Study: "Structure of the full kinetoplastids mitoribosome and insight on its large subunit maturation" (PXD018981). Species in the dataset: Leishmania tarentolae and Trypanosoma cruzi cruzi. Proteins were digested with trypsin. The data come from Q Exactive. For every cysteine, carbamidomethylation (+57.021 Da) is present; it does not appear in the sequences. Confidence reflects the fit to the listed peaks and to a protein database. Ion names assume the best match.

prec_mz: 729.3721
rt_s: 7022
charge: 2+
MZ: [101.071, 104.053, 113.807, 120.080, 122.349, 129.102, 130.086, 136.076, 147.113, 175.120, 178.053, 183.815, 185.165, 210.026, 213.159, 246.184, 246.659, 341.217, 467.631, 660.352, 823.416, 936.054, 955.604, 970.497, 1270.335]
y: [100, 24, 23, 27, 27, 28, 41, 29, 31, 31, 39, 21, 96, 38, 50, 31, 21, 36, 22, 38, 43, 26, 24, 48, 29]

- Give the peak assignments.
  y1+ = 147.113, y2+ = 246.184, y6+ = 660.352, y7+ = 823.416, y8+ = 970.497, b2+ = 213.159, b3+ = 341.217, y1-H2O+ = 129.102, y1-NH3+ = 130.086, a2+ = 185.165, immonium Q = 101.071, immonium M = 104.053, immonium F = 120.080, immonium Y = 136.076

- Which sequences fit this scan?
  VLQM(ox)FYDDLAVK 0.99

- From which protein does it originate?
  Uncharacterized protein (LtaPh_1500700, A0A640KBX9, Leishmania tarentolae), residues 146 to 157.

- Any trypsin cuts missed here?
  There are none.